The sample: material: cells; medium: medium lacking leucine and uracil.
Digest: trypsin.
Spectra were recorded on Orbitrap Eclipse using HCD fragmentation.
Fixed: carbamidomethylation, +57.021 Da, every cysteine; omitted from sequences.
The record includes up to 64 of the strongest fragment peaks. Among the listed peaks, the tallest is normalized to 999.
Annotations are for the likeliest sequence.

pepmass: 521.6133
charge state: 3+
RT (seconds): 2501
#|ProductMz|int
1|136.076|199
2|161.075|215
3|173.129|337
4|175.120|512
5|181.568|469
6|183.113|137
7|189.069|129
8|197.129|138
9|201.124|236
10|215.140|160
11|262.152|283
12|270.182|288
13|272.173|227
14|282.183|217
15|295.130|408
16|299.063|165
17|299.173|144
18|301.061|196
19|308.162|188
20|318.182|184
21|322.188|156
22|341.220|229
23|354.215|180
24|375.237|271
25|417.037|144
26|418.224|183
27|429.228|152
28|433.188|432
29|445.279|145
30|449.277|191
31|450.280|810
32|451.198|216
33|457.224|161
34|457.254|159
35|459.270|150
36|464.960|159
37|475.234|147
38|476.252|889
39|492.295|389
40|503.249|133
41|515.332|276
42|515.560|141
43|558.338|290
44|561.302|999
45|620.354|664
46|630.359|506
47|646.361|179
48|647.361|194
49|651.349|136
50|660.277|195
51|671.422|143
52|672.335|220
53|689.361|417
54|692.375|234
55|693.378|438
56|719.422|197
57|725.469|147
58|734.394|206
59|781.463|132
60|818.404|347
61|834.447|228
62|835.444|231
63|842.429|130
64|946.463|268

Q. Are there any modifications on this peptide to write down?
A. Yes, list acetylation on K5.

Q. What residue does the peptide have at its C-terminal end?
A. R, that is, arginine.

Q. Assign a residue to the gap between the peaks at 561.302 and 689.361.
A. The difference is 128.059, which corresponds to glutamine (Q), residue mass 128.059.

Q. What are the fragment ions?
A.
175.120,y1 +R
262.152,y2 +S
375.237,y3 +I
561.302,y5 +GE
689.361,y6 +Q
818.404,y7 +E
946.463,y8 +Q
201.124,b2 +VT
651.349,b11++
672.335,y6-NH3
183.113,b2-H2O
282.183,b3-H2O
429.228,b7-NH3++
173.129,a2

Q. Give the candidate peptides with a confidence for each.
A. VTVFK[Acetyl]QEQGEISR
Reliability: confident

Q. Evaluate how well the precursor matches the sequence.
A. Calc. m/z 521.6106, error +5.1 ppm.

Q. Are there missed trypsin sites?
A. No missed cleavages.

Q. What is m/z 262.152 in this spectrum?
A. m/z: 262.152 | Ion: y2 | Description: the last 2 residues (SR), charge 1+